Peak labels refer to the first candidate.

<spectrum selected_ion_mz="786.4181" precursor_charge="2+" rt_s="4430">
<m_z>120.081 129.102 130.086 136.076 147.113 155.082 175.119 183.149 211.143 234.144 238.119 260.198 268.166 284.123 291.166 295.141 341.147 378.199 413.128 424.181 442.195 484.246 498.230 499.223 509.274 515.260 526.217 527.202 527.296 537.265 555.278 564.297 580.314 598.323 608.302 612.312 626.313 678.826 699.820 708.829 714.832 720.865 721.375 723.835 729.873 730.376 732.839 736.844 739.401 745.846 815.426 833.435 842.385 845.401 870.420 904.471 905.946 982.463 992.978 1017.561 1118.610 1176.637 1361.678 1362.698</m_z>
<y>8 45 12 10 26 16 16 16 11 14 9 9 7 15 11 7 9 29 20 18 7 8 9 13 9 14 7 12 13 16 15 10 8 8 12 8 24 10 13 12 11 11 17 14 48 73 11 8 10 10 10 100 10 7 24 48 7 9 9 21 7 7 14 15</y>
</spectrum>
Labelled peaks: {"y1": 147.113, "y2": 234.144, "y3": 291.166, "y4": 378.199, "y6": 564.297, "y9": 833.435, "y10": 904.471, "y11": 1017.561, "y11++": 509.274, "y12": 1118.610, "y15": 1361.678, "y16++": 729.873, "b2": 211.143, "b3": 268.166, "b6": 555.278, "b8": 739.401, "y1-H2O": 129.102, "y1-NH3": 130.086, "y9-H2O": 815.426, "y16-H2O++": 720.865, "b6-H2O": 537.265, "b13-H2O": 1176.637, "a2": 183.149, "int. PG": 155.082, "int. PGT[+27.9949]": 284.123, "int. PGT[+27.9949]G": 341.147, "int. PGT[+27.9949]GT": 442.195, "y16++ isotope": 730.376}
Proposed peptide: IPGT[+27.9949]GTLAPTASVSGSK [80%]; or IPGTGT[+27.9949]LAPTASVSGSK [5%]
The peaks do not settle the modification site.
Organism: Mus musculus

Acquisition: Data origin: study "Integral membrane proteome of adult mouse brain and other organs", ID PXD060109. The sample was taken from Mus musculus. The protein sample was treated with trypsin for digestion.